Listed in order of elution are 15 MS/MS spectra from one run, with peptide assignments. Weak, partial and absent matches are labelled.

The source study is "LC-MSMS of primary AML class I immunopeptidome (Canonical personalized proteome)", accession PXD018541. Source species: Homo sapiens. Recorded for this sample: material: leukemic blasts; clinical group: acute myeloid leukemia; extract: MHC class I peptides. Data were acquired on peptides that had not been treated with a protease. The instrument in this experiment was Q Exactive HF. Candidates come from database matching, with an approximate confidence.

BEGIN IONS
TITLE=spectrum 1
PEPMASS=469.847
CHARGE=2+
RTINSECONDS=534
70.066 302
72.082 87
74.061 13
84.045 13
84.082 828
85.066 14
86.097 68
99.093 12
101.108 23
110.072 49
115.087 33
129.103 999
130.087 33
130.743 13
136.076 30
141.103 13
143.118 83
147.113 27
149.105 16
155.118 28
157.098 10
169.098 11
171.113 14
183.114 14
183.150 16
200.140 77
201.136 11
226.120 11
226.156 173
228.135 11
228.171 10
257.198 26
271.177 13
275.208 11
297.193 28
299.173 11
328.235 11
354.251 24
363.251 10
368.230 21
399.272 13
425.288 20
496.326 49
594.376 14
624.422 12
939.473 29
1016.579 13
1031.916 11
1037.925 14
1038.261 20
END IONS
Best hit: KAILRILI-[Amidated] (0.90)
Peaks accounted for: y4++ (257.198) | b2+ (200.140) | b2-NH3+ (183.114) | a1+ (101.108) | imm K-NH3 (84.082) | imm L/I (86.097)

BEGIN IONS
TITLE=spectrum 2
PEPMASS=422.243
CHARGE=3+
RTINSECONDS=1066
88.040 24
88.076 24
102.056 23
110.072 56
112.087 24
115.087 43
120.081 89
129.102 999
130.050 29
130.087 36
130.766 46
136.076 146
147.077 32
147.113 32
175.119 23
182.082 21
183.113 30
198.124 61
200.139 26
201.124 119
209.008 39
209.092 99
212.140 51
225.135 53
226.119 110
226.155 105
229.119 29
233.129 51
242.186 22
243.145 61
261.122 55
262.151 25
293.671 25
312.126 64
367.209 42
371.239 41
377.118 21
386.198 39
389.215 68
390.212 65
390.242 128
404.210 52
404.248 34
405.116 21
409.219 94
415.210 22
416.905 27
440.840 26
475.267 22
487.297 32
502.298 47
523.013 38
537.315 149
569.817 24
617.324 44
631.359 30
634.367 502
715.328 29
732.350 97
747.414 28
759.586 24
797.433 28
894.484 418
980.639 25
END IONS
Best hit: KNKPYPKSRF (0.99)
Peaks accounted for: y3+ (409.219) | y4+ (537.315) | y5+ (634.367) | y6+ (797.433) | y7+ (894.484) | b2+ (243.145) | b3+ (371.239) | b5+ (631.359) | y6-H2O++ (390.212) | b2-H2O+ (225.135) | b2-NH3+ (226.119) | int. KPY (389.215) | imm R-NH3 (112.087) | imm F (120.081) | imm Y (136.076)

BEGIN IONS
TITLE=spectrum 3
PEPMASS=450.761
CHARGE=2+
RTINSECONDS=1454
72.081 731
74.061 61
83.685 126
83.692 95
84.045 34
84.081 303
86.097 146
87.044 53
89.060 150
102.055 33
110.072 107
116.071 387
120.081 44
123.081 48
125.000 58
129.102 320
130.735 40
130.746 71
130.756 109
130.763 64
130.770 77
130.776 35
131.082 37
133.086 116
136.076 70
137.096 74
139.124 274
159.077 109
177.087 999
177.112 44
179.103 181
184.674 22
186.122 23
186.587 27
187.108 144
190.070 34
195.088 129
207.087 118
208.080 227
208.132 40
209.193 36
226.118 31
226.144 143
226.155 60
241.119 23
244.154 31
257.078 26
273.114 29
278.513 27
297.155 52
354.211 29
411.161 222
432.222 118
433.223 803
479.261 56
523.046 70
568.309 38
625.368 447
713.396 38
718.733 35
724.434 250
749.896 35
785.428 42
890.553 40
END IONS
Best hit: KPQATVVSA (0.80); or KGPKVDVSA (0.05)
Another sequence also explains some of the peaks.
Peaks accounted for (top candidate): y2+ (177.087) | b2+ (226.155) | b3+ (354.211) | b6+ (625.368) | b7+ (724.434) | y2-H2O+ (159.077) | int. PQA (297.155) | imm V (72.081) | imm T (74.061) | imm Q-NH3 (84.045) | imm K-NH3 (84.081)

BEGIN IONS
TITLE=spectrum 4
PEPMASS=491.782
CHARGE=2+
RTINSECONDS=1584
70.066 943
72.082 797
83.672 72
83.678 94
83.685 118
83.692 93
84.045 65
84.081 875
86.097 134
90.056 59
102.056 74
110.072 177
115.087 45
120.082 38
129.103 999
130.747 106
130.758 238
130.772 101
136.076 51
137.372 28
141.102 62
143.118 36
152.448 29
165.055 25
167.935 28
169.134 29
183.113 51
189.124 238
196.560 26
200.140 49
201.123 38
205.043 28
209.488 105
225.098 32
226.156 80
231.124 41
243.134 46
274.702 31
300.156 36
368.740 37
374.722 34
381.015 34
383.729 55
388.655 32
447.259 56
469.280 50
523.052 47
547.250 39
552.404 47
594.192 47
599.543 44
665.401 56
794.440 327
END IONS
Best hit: KPKDPVEVA (0.99)
Peaks accounted for: y1+ (90.056) | y2+ (189.124) | b2+ (226.156) | b4+ (469.280) | b6+ (665.401) | b7+ (794.440) | b8++ (447.259) | y3-H2O+ (300.156) | imm P (70.066) | imm V (72.082) | imm E-H2O (84.045) | imm K-NH3 (84.081) | imm E (102.056)

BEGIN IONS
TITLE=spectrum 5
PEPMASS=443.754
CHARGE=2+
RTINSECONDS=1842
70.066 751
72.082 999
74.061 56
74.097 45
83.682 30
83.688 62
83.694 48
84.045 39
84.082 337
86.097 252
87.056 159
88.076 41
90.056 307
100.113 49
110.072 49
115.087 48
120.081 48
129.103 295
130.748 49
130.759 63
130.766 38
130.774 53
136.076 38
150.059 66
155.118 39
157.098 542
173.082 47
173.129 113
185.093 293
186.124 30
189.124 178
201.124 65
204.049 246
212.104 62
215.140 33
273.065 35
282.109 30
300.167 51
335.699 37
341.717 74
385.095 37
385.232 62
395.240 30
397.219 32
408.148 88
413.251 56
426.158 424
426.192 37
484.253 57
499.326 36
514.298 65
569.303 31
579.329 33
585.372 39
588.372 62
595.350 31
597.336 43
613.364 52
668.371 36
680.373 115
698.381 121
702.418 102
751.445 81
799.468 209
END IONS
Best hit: SPNGKLTVA (0.99)
Peaks accounted for: y1+ (90.056) | y2+ (189.124) | y6+ (588.372) | y7+ (702.418) | y8+ (799.468) | b2+ (185.093) | b5+ (484.253) | b6+ (597.336) | b7+ (698.381) | b3-NH3+ (282.109) | b6-H2O+ (579.329) | b7-H2O+ (680.373) | a2+ (157.098) | int. TV-CO (173.129) | int. GK (186.124) | int. TV (201.124) | int. PN (212.104) | int. LT (215.140) | int. NGK (300.167) | int. PNGK (397.219) | int. NGKL (413.251) | imm P (70.066) | imm V (72.082) | imm T (74.061) | imm K-NH3 (84.082) | imm L/I (86.097) | imm N (87.056)

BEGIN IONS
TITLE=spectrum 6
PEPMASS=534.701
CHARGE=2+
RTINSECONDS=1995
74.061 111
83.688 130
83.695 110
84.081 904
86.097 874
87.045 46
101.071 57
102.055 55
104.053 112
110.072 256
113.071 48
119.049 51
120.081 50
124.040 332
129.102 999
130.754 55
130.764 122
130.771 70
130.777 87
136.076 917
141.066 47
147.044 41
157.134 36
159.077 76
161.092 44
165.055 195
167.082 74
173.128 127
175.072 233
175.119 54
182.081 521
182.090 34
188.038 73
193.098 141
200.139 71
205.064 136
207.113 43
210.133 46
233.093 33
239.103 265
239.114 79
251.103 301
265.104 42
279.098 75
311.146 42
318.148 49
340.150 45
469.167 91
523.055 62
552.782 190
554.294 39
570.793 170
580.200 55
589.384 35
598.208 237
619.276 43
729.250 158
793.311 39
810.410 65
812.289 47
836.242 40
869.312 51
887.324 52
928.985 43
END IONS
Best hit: HTDDEMTGY (0.99)
Peaks accounted for: y1+ (182.081) | y2+ (239.103) | y3+ (340.150) | b2+ (239.114) | b4+ (469.167) | b5+ (598.208) | b6+ (729.250) | b8+ (887.324) | b5-H2O+ (580.200) | b7-H2O+ (812.289) | b8-H2O+ (869.312) | imm T (74.061) | imm E (102.055) | imm M (104.053) | imm H (110.072) | imm Y (136.076)

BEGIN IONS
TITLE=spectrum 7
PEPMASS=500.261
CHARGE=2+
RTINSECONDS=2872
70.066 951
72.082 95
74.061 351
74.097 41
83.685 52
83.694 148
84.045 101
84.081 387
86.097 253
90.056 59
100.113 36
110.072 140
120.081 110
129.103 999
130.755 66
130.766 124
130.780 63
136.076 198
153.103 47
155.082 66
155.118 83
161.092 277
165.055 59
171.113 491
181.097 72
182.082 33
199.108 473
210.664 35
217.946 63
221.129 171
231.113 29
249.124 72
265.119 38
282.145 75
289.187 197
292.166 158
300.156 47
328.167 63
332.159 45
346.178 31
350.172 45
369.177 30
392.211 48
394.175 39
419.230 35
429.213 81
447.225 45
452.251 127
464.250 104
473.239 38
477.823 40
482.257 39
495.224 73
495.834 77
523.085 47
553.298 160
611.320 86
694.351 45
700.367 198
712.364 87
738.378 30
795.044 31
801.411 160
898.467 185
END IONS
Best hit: TPTFTYKAA (0.99)
Peaks accounted for: y1+ (90.056) | y2+ (161.092) | y3+ (289.187) | y4+ (452.251) | y5+ (553.298) | y6+ (700.367) | y7+ (801.411) | y8+ (898.467) | b2+ (199.108) | b3+ (300.156) | b4+ (447.225) | b2-H2O+ (181.097) | b3-H2O+ (282.145) | b4-H2O+ (429.213) | a1+ (74.061) | a2+ (171.113) | a4+ (419.230) | int. TF-CO (221.129) | int. TF-H2O (231.113) | int. TF (249.124) | int. TY (265.119) | int. YK (292.166) | int. PTF-H2O (328.167) | int. TFT-H2O (332.159) | int. PTF (346.178) | int. TFT (350.172) | int. TYKA (464.250) | int. PTFTYK (738.378) | imm P (70.066) | imm K-NH3 (84.081) | imm F (120.081) | imm Y (136.076)

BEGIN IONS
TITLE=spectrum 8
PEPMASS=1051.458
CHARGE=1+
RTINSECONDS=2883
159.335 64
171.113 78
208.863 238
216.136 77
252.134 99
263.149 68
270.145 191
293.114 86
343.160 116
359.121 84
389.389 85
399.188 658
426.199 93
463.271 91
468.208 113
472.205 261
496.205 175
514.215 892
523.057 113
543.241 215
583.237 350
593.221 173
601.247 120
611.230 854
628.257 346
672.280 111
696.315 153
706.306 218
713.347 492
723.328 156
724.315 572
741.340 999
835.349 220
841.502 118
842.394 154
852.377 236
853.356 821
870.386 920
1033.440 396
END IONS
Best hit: PTAEDNLEY (0.99)
Peaks accounted for: y7+ (853.356) | b3+ (270.145) | b4+ (399.188) | b5+ (514.215) | b6+ (628.257) | b7+ (741.340) | b8+ (870.386) | y2-H2O+ (293.114) | y7-H2O+ (835.349) | b5-H2O+ (496.205) | b6-NH3+ (611.230) | b7-H2O+ (723.328) | b7-NH3+ (724.315) | b8-H2O+ (852.377) | a2+ (171.113) | a7+ (713.347) | a8+ (842.394) | precursor-H2O+ (1033.440) | int. DNL (343.160) | int. EDN (359.121) | int. EDNL (472.205)

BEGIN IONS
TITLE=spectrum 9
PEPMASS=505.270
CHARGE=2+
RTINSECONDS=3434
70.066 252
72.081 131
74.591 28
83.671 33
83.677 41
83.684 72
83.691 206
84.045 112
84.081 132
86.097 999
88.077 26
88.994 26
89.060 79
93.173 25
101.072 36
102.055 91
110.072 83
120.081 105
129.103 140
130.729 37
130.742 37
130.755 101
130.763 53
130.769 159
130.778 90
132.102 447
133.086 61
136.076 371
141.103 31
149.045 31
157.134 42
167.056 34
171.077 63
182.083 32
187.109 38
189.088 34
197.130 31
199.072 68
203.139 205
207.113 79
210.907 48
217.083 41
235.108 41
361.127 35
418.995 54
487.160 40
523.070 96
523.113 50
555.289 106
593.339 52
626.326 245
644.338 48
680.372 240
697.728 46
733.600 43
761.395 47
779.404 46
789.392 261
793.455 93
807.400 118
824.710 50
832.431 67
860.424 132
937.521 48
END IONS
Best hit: ESISRAYAL (0.99)
Peaks accounted for: y1+ (132.102) | y2+ (203.139) | y5+ (593.339) | y6+ (680.372) | y7+ (793.455) | b2+ (217.083) | b6+ (644.338) | b7+ (807.400) | b2-H2O+ (199.072) | b5-H2O+ (555.289) | b6-H2O+ (626.326) | b7-H2O+ (789.392) | b8-H2O+ (860.424) | a1+ (102.055) | a2+ (189.088) | a7+ (779.404) | int. AY-CO (207.113) | int. AY (235.108) | imm E-H2O (84.045) | imm L/I (86.097) | imm Y (136.076)

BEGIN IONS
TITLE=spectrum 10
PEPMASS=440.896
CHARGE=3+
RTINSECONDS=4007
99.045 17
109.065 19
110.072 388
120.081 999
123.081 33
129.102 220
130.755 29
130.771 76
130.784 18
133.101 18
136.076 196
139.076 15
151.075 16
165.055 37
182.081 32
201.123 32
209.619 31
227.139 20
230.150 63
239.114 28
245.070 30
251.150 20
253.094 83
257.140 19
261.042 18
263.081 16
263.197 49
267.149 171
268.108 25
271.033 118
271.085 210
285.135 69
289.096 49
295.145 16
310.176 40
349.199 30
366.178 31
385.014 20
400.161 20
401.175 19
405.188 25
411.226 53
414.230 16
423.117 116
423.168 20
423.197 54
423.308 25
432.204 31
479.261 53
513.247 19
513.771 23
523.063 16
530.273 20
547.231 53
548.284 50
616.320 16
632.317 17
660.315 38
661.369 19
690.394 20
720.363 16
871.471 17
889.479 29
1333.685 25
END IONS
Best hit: FFHDILHTKY (0.99)
Peaks accounted for: y1+ (182.081) | y2+ (310.176) | y3+ (411.226) | y4+ (548.284) | y5+ (661.369) | y7+ (889.479) | y8++ (513.771) | b2+ (295.145) | b3+ (432.204) | b4+ (547.231) | b5+ (660.315) | y4-H2O+ (530.273) | y7-H2O+ (871.471) | a2+ (267.149) | a5+ (632.317) | int. TK (230.150) | int. HT (239.114) | int. LH (251.150) | int. HD (253.094) | int. FH-CO (257.140) | int. FH (285.135) | int. HDI (366.178) | int. FHD (400.161) | int. HDIL (479.261) | int. FHDI (513.247) | imm H (110.072) | imm F (120.081) | imm Y (136.076)

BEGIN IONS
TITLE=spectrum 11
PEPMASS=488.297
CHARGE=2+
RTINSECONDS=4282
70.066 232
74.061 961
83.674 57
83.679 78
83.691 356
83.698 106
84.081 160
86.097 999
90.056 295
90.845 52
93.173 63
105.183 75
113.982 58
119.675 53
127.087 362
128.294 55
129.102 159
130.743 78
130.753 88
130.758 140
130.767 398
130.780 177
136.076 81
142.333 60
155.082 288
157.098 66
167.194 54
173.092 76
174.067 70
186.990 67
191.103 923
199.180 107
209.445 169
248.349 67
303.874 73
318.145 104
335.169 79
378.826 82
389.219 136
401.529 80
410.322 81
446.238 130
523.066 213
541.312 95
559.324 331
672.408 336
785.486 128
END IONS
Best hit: GPYKIILTA (0.99)
Peaks accounted for: y1+ (90.056) | y2+ (191.103) | b2+ (155.082) | b3+ (318.145) | b4+ (446.238) | b5+ (559.324) | b6+ (672.408) | b7+ (785.486) | y2-H2O+ (173.092) | b5-H2O+ (541.312) | a2+ (127.087) | int. PYK (389.219) | imm P (70.066) | imm T (74.061) | imm K-NH3 (84.081) | imm L/I (86.097) | imm Y (136.076)

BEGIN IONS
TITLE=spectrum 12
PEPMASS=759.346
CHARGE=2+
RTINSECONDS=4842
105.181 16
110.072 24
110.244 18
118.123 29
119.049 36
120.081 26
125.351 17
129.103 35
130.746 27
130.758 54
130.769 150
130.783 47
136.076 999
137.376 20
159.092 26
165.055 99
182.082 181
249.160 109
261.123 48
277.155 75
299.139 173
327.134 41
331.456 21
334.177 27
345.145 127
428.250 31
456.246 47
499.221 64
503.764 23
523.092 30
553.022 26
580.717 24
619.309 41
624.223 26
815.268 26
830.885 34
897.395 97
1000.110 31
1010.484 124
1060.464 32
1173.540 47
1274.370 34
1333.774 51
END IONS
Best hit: LYYDPSTGIYYY (0.90)
Peaks accounted for: y1+ (182.082) | y2+ (345.145) | b2+ (277.155) | b8+ (897.395) | b9+ (1010.484) | b10+ (1173.540) | y2-H2O+ (327.134) | y9-H2O+ (1060.464) | a2+ (249.160) | int. GIY (334.177) | int. PSTGI (456.246) | int. PSTGIY (619.309) | imm Y (136.076)

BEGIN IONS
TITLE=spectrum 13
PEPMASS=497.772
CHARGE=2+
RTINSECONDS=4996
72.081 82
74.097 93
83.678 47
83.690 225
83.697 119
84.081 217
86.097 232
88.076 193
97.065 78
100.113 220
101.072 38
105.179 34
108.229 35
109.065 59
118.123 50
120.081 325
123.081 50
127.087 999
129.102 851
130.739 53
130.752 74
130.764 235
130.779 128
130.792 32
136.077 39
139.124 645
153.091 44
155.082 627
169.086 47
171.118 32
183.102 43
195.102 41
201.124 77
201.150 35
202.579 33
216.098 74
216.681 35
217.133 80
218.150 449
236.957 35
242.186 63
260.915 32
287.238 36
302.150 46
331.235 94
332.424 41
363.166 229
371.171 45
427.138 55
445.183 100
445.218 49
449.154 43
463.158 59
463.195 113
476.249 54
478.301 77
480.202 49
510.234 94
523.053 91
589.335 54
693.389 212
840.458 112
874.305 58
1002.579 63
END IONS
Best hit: GPFSQFIKA (0.99)
Peaks accounted for: y2+ (218.150) | y3+ (331.235) | y4+ (478.301) | y6+ (693.389) | y7+ (840.458) | b2+ (155.082) | b3+ (302.150) | y2-NH3+ (201.124) | y5-NH3+ (589.335) | b4-H2O+ (371.171) | a2+ (127.087) | int. FSQ (363.166) | int. SQFI (476.249) | int. FSQF (510.234) | imm K-NH3 (84.081) | imm L/I (86.097) | imm Q (101.072) | imm F (120.081)

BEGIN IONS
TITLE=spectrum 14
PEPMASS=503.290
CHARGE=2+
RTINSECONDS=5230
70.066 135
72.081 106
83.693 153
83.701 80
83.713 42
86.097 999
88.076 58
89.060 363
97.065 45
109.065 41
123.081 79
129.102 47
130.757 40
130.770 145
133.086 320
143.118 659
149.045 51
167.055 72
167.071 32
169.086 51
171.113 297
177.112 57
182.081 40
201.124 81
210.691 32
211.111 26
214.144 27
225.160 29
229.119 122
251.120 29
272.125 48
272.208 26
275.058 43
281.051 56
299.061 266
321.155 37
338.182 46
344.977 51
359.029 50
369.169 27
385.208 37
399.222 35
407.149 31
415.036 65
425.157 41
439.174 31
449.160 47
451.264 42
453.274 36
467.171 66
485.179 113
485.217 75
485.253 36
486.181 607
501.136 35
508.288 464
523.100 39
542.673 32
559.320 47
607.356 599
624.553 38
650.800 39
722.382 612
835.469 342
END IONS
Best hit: GLLDVGLRY (0.99)
Peaks accounted for: y1+ (182.081) | y2+ (338.182) | y3+ (451.264) | y4+ (508.288) | y5+ (607.356) | y6+ (722.382) | y7+ (835.469) | b2+ (171.113) | b4+ (399.222) | y2-NH3+ (321.155) | a2+ (143.118) | int. LD-CO (201.124) | int. LD (229.119) | int. DVG (272.125) | int. LDVG (385.208) | imm V (72.081) | imm L/I (86.097)

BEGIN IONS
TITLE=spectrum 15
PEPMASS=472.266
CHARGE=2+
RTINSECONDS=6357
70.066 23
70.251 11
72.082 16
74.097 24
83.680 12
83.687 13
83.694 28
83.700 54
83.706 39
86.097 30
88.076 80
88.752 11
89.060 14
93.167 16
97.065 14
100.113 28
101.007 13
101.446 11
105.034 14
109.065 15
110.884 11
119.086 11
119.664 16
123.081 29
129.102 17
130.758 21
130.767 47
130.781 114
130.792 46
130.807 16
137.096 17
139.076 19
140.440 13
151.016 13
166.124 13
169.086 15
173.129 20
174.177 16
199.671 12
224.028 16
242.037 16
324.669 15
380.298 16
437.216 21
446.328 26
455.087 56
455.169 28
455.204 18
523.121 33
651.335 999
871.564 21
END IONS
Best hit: unknown